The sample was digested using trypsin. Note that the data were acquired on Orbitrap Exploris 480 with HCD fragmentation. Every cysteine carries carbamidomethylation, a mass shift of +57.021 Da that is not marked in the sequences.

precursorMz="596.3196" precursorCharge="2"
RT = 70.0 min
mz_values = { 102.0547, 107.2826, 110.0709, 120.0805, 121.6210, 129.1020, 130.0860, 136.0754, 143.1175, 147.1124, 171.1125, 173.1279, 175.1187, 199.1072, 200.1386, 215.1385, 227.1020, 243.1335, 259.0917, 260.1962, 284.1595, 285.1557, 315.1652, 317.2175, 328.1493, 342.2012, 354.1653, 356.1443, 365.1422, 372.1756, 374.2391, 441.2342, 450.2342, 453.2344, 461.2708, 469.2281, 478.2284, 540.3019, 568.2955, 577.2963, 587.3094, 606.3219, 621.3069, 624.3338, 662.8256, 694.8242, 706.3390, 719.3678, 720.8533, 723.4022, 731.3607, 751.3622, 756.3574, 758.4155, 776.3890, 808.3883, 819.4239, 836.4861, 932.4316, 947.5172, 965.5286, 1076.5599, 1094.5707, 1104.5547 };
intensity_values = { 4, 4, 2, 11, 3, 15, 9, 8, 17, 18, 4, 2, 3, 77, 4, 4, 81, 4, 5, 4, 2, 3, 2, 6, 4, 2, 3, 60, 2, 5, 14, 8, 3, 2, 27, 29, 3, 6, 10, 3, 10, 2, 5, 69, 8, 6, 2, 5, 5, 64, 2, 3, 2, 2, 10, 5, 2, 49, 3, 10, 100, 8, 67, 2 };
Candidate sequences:
1. PEELVYSGGLK (very high)
Modified residues: none | Precursor error: +5.3 ppm | Share of listed intensity explained: 89% | Backbone bonds with an ion: 10 of 10 | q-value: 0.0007 | Termini: one end was not made by the enzyme | Order not fixed by the main ion series: none
Assignments:
- y9+, 965.53
- b2+, 227.10
- a2+, 199.11
- y6+, 624.33
- y10+, 1094.57
- y7+, 723.40
- b3+, 356.14
- y8+, 836.49
- b4+, 469.23
- y5+, 461.27
- y1+, 147.11
- internal-GL-CO, 143.12
- y1-H2O+, 129.10
- y4+, 374.24
- y9-H2O+, 947.52
- precursor-H2O++, 587.31
- b5+, 568.30
- y1-NH3+, 130.09
- a4+, 441.23
- y10-H2O+, 1076.56
- imm(Y), 136.08
- a5+, 540.30
- y3+, 317.22
- internal-EEL, 372.18
- internal-EE, 259.09
- y2+, 260.20
- a3+, 328.15
- internal-EL, 243.13
- internal-GL, 171.11
- imm(E), 102.05
- internal-EL-CO, 215.14
- b9+, 932.43
- internal-EEL-H2O, 354.17
- y6-H2O+, 606.32
- internal-ELV, 342.20
- b6+, 731.36
- internal-SGGL, 315.17
- internal-YSGG, 365.14